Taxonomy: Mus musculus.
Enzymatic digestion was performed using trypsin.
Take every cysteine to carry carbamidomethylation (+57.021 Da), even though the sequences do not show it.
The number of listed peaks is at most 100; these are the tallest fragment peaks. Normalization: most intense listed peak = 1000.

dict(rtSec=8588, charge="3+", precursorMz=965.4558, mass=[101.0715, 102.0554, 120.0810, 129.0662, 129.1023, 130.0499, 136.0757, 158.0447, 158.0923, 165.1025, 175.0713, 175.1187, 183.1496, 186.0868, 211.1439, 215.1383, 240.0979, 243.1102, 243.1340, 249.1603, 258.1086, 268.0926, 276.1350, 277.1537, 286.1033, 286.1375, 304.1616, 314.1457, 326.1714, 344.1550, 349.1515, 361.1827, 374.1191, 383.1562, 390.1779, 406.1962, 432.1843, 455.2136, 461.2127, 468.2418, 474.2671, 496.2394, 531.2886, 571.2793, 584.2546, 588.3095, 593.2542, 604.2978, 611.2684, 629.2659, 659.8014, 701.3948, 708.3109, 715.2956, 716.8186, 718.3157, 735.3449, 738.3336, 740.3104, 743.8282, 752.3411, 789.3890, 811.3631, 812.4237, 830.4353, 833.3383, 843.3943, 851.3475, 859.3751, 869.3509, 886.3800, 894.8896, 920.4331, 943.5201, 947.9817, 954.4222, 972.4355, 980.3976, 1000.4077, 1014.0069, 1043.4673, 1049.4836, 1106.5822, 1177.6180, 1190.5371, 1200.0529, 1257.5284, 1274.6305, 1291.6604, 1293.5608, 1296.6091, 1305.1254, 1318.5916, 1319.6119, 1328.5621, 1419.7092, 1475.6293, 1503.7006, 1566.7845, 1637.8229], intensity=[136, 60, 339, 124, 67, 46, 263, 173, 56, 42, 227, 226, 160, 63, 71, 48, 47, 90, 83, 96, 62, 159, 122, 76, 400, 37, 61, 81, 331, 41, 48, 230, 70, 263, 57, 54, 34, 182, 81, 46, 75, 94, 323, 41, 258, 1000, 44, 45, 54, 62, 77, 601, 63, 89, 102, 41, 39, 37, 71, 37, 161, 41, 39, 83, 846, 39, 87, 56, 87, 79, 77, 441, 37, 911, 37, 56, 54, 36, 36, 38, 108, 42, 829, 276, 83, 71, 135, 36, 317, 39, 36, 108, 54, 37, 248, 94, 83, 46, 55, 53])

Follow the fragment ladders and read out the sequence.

The precursor appears at m/z 965.4558 with charge 3+; its neutral mass is 2893.346 Da.

y-ion ladder, read starting at the C-terminus, from H2O plus a proton (19.018):
y1 175.1187: +156.1009 = R
y2 304.1616: +129.0429 = E
y3 361.1827: +57.0211 = G
y4 474.2671: +113.0844 = L/I
y5 531.2886: +57.0215 = G
y6 588.3095: +57.0209 = G
y7 701.3948: +113.0853 = L/I
y8 830.4353: +129.0405 = E
y9 943.5201: +113.0848 = L/I
y10 1106.5822: +163.0621 = Y
y11 1177.6180: +71.0358 = A
y12 1291.6604: +114.0424 = N
y13 1419.7092: +128.0488 = Q
y14 1566.7845: +147.0753 = F
y15 1637.8229: +71.0384 = A
Remaining mass between the last y ion and MH+: 1256.53 = a gap, not read here

b-ion series, N-terminus onward, starting at 1.007 (a proton):
b1 158.0447: +157.0374 = E with the terminal +27.99
b2 286.1033: +128.0586 = Q
b3 383.1562: +97.0529 = P
b4 496.2394: +113.0832 = L/I
b5 611.2684: +115.0290 = D
b6 740.3104: +129.0420 = E
b7 869.3509: +129.0405 = E
b(n) 1257.5284: +388.1775 = a gap, not read here
b(n) 1328.5621: +71.0337 = A
b(n) 1475.6293: +147.0672 = F

Together the steps give (fo)-EQPLDEE<388.1775>AFQNAYLELGGLGER, with each open stretch written as its mass. Read L as L or I.

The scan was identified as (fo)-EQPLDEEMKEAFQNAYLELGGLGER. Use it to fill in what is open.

- MKE: calculated 388.178, observed 388.1775
Its calculated mass is 2893.344 Da, and the precursor gives 2893.346.

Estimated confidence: fairly high
Assignments: 588.3095 (y6), 943.5201 (y9), 830.4353 (y8), 1106.5822 (y10), 701.3948 (y7), 894.8896 (b15^2), 286.1033 (b2), 120.0810 (imm(F)), 326.1714 (int. PLD), 531.2886 (y5), 1291.6604 (y12), 1177.6180 (y11), 383.1562 (b3), 136.0757 (imm(Y)), 584.2546 (int. PLDEE), 1328.5621 (b11), 361.1827 (y3), 175.1187 (y1), 455.2136 (int. PLDE), 158.0447 (b1), 183.1496 (int. PL-28), 268.0926 (b2-18), 101.0715 (imm(Q)), 1257.5284 (b10), 276.1350 (int. FQ), 1305.1254 (y23^2), 249.1603 (int. YL-28), 1419.7092 (y13), 496.2394 (b4), 243.1102 (int. QN), 715.2956 (int. PLDEEM), 859.3751 (b14^2), 1475.6293 (b12), 243.1340 (int. LE), 812.4237 (y8-18), 314.1457 (int. QNA), 461.2127 (int. AFQN), 869.3509 (b7), 886.3800 (b15-17^2), 277.1537 (int. YL), 474.2671 (y4), 1200.0529 (y21^2), 740.3104 (b6), 211.1439 (int. PL), 374.1191 (int. DEE), 186.0868 (int. NA), 258.1086 (a2), 629.2659 (b10^2), 304.1616 (y2), 102.0554 (imm(E)), 390.1779 (int. FQN), 851.3475 (b7-18), 158.0923 (y1-17), 1566.7845 (y14), 406.1962 (int. YLE), 611.2684 (b5), 1637.8229 (y15), 215.1383 (int. LE-28), 349.1515 (int. NAY), 130.0499 (a1), 468.2418 (a4), 593.2542 (b5-18), 571.2793 (y6-17), 344.1550 (y3-17), 947.9817 (y17^2), 1296.6091 (y23-17^2), 1274.6305 (y12-17)